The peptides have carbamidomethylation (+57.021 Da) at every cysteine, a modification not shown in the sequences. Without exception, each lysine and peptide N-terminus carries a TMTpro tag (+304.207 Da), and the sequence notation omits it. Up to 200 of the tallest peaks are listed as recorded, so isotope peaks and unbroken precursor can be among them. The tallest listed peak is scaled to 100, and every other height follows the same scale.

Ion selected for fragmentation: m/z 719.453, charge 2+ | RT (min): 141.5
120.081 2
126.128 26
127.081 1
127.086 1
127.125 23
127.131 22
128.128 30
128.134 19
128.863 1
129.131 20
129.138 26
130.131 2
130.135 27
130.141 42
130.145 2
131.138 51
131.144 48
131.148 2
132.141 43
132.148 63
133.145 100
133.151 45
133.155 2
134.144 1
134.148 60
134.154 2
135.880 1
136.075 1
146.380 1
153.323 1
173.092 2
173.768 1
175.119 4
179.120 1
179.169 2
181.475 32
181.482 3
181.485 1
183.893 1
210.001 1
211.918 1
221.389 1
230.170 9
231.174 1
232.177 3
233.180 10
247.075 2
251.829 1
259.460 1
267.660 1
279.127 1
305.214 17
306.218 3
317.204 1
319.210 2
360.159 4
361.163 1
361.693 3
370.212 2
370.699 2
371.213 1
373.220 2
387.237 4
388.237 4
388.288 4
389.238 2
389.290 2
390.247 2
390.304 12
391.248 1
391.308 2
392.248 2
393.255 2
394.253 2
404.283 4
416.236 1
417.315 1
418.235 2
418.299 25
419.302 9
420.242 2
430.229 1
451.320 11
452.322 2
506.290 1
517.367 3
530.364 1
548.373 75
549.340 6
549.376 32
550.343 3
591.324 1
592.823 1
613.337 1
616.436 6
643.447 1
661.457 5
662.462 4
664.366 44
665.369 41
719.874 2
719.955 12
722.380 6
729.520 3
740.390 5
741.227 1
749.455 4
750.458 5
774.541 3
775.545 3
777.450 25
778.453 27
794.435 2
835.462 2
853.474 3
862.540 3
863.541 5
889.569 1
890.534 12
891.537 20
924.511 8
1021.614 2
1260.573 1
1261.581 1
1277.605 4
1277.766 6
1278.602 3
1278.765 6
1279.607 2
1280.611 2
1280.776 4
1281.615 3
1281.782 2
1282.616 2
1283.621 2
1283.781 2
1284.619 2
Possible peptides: {"LMDLLPK": "about even", "IMDLLPK": "about even"}
The I/L forms fit the peaks equally well.
Peak labels for the leading candidate:
451.320  y1
548.373  y2
661.457  y3
774.541  y4
889.569  y5
418.299  b1
549.340  b2
664.366  b3
777.450  b4
890.534  b5
530.364  y2-H2O
643.447  y3-H2O
390.304  a1
749.455  a4
862.540  a5
247.075  int(MD)
360.159  int(MDL)
305.214  whole tag
126.128  reporter
127.125  reporter
127.131  reporter
128.128  reporter
128.134  reporter
129.131  reporter
129.138  reporter
130.131  reporter
130.135  reporter
130.141  reporter
130.145  reporter
131.138  reporter
131.144  reporter
131.148  reporter
132.141  reporter
132.148  reporter
133.145  reporter
133.151  reporter
133.155  reporter
134.144  reporter
134.148  reporter
134.154  reporter
306.218  whole tag M+1
361.163  int(MDL) M+1
391.308  a1 M+1
419.302  b1 M+1
452.322  y1 M+1
549.376  y2 M+1
550.343  b2 M+1
662.462  y3 M+1
775.545  y4 M+1

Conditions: The study's record names Homo sapiens and Mus musculus. Conditions of this sample: run type: fraction series; material: hippocampus; tmt channels: wild type and Crbn knockout mice (4 each); fraction: 7. The peptides result from digestion with trypsin. Spectra were recorded on Orbitrap Eclipse using HCD fragmentation.